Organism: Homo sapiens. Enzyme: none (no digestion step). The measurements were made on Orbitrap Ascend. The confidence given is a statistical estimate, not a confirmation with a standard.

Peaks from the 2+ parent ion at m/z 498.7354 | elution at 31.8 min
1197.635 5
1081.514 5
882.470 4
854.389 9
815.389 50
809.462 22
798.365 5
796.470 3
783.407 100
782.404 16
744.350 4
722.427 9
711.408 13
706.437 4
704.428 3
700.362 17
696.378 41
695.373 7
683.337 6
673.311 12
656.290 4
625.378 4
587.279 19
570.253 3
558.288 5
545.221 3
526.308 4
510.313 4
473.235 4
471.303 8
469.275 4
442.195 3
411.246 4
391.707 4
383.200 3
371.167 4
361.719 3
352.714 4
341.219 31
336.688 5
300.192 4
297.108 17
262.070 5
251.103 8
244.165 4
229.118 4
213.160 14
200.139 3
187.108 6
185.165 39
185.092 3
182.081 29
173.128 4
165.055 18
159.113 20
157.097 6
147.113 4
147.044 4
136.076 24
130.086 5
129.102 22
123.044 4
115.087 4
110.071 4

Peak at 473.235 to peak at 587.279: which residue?
Gap: 114.044 | Match: asparagine (N) | Residue mass: 114.043

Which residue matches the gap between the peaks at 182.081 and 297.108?
The spacing comes out at 115.027. That corresponds to aspartate (D), residue mass 115.027.

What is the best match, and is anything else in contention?
AAKSDNLDY
Certainty: firm

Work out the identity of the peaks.
115.087,a2+
136.076,imm Y
182.081,y1+
297.108,y2+
473.235,b5+
570.253,b6-NH3+
587.279,b6+
683.337,b7-NH3+
700.362,b7+
798.365,b8-NH3+
815.389,b8+
854.389,y7+
Probably mixed in: LVSPEQPPK, charge 2, m/z 497.78; its peaks: y1+ 147.113, b2+ 213.160, y2+ 244.165, b3+ 300.192, y3+ 341.219, y4+ 469.275, y6+ 695.373, y7+ 782.404